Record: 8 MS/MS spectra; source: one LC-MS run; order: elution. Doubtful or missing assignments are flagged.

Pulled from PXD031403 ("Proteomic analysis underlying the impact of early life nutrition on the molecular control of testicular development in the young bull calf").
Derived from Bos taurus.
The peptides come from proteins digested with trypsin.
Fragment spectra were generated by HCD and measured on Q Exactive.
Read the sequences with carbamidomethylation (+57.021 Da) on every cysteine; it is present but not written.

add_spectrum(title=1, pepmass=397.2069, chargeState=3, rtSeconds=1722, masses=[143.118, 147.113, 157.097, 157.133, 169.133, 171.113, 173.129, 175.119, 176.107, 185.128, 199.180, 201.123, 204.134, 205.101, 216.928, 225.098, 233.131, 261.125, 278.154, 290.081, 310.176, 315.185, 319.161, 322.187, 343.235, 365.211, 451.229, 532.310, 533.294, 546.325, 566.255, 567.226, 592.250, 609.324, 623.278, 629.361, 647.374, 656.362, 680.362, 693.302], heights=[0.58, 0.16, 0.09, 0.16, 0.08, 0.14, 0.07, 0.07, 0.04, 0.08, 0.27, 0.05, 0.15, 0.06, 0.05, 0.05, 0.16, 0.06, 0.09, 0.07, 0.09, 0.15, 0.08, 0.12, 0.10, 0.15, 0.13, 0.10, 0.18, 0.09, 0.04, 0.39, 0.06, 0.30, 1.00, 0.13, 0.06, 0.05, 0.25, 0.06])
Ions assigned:
147.113: y(1)
343.235: y(3)
567.226: b(5)-H2O
205.101: a(2)
Proposed sequence: TMSHQYVPVK
P(correct): 0.55

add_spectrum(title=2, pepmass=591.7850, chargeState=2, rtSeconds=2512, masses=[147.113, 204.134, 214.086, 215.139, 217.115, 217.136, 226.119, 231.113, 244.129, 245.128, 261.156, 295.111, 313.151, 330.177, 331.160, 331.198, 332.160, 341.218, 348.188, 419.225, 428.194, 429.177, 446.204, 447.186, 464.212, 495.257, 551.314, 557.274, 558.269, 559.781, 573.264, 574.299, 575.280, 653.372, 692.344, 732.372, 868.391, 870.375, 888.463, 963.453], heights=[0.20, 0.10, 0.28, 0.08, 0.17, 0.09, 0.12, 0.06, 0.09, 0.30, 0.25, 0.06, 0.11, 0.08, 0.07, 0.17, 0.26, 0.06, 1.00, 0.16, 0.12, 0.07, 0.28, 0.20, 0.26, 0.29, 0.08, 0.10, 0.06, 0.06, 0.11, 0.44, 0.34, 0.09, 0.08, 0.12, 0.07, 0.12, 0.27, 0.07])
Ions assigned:
147.113: y(1)
331.198: y(3)
732.372: y(6)
888.463: y(8)
295.111: b(2)
217.115: y(2)-NH3
231.113: b(2)-CH4SO
Proposed sequence: FM(ox)GVCQLPSK
P(correct): 0.90

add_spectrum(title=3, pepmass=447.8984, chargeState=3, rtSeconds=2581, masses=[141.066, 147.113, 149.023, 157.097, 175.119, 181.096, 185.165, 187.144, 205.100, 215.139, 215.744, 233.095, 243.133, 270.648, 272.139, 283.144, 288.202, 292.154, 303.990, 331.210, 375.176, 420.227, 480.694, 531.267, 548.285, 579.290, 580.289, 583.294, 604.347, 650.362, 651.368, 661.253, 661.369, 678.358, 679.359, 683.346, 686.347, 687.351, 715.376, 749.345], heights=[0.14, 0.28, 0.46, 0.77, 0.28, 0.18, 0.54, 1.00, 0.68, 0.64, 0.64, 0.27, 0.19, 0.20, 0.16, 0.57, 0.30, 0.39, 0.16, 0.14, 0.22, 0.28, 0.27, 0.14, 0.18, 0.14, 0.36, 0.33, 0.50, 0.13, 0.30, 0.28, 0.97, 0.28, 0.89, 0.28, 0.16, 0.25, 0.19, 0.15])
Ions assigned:
147.113: y(1)
185.165: a(2)
Proposed sequence: LVELLM(ox)HNDNK
P(correct): 0.60

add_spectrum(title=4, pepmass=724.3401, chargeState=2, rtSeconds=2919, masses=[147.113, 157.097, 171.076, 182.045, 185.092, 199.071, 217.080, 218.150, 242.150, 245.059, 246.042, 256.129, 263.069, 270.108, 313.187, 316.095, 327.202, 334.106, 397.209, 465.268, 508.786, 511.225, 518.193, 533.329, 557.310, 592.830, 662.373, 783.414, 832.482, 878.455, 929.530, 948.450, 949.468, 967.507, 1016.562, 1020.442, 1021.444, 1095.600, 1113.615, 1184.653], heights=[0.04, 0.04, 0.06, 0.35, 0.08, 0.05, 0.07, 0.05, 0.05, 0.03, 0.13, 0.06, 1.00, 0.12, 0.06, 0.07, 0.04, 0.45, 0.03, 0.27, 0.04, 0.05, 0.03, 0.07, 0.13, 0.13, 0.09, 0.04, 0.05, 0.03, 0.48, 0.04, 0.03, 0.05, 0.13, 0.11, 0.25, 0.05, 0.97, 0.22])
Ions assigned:
147.113: y(1)
948.450: y(8)
Proposed sequence: EQLEAELCQAEK
P(correct): 0.60
Apparently also in the isolation window: DM(ox)APSPGIETTLAK/2 at m/z 723.86, with y(2) 218.150, b(2) 263.069, b(3) 334.106, b(5) 518.193, y(5) 533.329, y(6) 662.373, y(8) 832.482, y(9) 929.530, y(10) 1016.562, y(11) 1113.615, y(12) 1184.653

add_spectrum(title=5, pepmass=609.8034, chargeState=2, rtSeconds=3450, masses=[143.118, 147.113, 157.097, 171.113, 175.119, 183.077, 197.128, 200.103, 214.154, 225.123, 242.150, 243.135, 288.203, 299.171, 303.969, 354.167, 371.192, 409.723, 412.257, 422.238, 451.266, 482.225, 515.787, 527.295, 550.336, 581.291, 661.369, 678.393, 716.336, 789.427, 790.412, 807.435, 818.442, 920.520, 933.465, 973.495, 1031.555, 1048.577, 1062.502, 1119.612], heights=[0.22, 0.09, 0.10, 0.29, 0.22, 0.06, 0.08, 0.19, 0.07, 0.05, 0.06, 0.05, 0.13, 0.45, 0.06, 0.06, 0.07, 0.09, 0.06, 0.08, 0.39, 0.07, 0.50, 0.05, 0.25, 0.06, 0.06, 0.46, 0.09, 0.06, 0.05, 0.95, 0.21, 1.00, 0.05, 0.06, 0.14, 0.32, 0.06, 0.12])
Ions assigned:
147.113: y(1)
422.238: y(3)
818.442: y(7)
409.723: y(7)++
933.465: y(8)
1062.502: y(9)
581.291: y(10)++
157.097: b(2)
Proposed sequence: GVEDPDAIFQK
P(correct): 0.90
Apparently also in the isolation window: VAQLEQVYIR/2 at m/z 609.85, with b(2) 171.113, y(1) 175.119, y(2) 288.203, b(3) 299.171, b(4) 412.257, y(3) 451.266, y(4) 550.336, y(5) 678.393, y(6) 807.435, y(7) 920.520, y(8) 1048.577, y(9) 1119.612

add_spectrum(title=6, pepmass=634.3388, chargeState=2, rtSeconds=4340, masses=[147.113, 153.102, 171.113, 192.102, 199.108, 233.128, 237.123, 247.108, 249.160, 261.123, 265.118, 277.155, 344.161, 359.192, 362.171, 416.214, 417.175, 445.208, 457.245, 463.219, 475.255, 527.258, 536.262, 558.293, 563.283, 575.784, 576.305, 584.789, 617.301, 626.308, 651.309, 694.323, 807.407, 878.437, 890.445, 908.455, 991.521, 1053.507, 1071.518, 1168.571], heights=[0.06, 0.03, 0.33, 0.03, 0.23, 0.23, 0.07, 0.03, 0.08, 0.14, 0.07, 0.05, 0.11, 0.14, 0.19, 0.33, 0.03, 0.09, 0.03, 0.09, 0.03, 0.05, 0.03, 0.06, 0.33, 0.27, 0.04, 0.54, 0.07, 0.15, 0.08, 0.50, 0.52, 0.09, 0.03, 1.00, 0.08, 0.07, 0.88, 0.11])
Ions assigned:
651.309: y(5)
878.437: y(8)
991.521: y(9)
277.155: b(2)
249.160: a(2)
Proposed sequence: LYLGGLPSEYR
P(correct): 0.90
Apparently also in the isolation window: TPYTIMFGPDK/2 at m/z 635.31, with y(1) 147.113, b(2) 199.108, y(3) 359.192, b(3) 362.171, y(4) 416.214, b(4) 463.219, y(5) 563.283, b(5) 576.305, y(6) 694.323, y(7) 807.407, y(8) 908.455, y(9) 1071.518, y(10) 1168.571

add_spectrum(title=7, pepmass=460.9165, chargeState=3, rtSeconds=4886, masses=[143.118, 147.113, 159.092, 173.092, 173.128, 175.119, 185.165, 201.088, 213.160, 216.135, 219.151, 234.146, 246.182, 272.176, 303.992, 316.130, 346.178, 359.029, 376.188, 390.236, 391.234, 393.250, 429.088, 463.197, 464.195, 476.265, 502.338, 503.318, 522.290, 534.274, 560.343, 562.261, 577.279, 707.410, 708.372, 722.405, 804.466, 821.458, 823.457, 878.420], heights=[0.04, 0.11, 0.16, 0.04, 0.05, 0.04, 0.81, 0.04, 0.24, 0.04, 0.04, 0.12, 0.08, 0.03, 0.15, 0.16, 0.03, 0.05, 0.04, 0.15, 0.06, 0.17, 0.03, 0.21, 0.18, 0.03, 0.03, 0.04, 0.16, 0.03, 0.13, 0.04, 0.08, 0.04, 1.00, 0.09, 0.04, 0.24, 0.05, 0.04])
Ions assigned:
147.113: y(1)
234.146: y(2)
390.236: y(4)
503.318: y(5)
560.343: y(6)
707.410: y(7)
804.466: y(8)
464.195: b(3)
577.279: b(4)
878.420: b(7)
216.135: y(2)-H2O
Proposed sequence: YYHLPFGLGVSK
P(correct): 0.99
Apparently also in the isolation window: VLWEFVK/2 at m/z 460.77, with b(2) 213.160, y(2) 246.182, y(3) 393.250, y(4) 522.290, y(5) 708.372, y(6) 821.458

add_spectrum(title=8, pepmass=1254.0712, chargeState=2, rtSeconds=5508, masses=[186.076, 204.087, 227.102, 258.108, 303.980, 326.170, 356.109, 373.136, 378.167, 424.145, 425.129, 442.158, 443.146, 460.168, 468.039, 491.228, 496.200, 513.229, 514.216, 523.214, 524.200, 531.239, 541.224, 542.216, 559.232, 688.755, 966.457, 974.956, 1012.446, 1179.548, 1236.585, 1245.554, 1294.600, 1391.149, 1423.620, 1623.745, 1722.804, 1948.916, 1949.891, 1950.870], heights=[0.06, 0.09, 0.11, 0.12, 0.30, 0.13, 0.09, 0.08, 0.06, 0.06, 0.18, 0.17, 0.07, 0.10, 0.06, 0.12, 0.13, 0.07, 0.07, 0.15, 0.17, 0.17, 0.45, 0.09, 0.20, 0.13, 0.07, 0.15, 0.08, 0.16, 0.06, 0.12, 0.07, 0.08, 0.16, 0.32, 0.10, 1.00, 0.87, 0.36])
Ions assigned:
1179.548: y(11)
1294.600: y(12)
1423.620: y(13)
1623.745: y(15)
1722.804: y(16)
1948.916: y(18)
974.956: y(18)++
258.108: b(2)
373.136: b(3)
460.168: b(4)
559.232: b(5)
966.457: y(18)-NH3++
356.109: b(3)-NH3
442.158: b(4)-H2O
443.146: b(4)-NH3
541.224: b(5)-H2O
542.216: b(5)-NH3
531.239: a(5)
1245.554: prec-NH3++
227.102: int PE
326.170: int VPE
Proposed sequence: QEDSVPEVTVEDSGESLEDLMAK
P(correct): 0.90